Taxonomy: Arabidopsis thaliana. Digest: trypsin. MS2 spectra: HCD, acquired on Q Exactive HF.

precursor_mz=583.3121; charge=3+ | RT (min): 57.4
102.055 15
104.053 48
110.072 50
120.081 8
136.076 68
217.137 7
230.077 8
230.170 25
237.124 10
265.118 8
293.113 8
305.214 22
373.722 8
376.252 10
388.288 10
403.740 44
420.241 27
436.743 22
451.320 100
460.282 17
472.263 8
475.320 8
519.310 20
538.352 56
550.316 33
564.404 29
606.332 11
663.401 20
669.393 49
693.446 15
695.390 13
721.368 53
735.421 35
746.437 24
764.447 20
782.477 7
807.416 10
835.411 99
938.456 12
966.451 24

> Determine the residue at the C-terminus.
K, lysine.

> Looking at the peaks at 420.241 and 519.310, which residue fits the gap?
Measured gap 99.069 versus residue mass 99.068: a match to valine (V).

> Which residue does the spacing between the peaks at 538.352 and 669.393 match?
The interval measures 131.041 and matches methionine (M), residue mass 131.040.

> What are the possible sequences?
[+304.2071]-DVSDNMIMSK[+304.2071] - confident

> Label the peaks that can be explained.
104.053 -> imm(M) | 230.077 -> int. DN | 305.214 -> intact tag | 420.241 -> b1 | 451.320 -> y1 | 519.310 -> b2 | 538.352 -> y2 | 669.393 -> y3 | 721.368 -> b4 | 782.477 -> y4 | 807.416 -> a5 | 835.411 -> b5 | 938.456 -> a6 | 966.451 -> b6
Apparently also in the isolation window: [+304.2071]-SGTITYEELK[+304.2071], charge 3, m/z 583.67; its peaks: 550.316 -> b3 | 564.404 -> y2 | 663.401 -> b4 | 693.446 -> y3 | 764.447 -> b5